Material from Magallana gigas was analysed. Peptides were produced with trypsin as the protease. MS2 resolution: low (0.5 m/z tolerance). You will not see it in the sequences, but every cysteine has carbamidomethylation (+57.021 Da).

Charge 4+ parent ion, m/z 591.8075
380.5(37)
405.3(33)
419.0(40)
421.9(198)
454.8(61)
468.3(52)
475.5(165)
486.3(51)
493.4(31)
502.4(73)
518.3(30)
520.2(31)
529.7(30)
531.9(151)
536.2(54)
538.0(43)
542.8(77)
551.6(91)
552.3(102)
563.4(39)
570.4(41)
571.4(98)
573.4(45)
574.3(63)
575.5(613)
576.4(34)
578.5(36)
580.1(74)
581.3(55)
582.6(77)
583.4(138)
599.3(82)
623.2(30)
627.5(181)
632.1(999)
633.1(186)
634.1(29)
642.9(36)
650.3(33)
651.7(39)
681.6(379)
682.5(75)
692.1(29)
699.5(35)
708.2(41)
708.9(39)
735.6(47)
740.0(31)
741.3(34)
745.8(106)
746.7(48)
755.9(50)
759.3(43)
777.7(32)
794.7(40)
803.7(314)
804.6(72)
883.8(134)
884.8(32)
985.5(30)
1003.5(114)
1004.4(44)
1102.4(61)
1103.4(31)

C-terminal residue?
K, that is, lysine.

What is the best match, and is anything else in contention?
1) ELNELCDEVISLLDNHLLPK | high

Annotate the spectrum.
421.9 y11 3+ | 475.5 y8 2+ | 486.3 b4 | 531.9 y9 2+ | 571.4 a5 | 575.5 y10 2+ | 599.3 b5 | 632.1 y11 2+ | 681.6 y12 2+ | 741.3 b6-H2O | 745.8 y13 2+ or y19 3+ | 759.3 b6 | 803.7 y14 2+ | 883.8 y15 2+ | 1003.5 b8 | 1004.4 b8 iso1 | 1102.4 b9 | 1103.4 b9 iso1

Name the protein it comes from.
14-3-3 protein gamma (CGI_10012556, K1PPQ1), residues 93 to 112 (not unique: other genes encoding it, 1).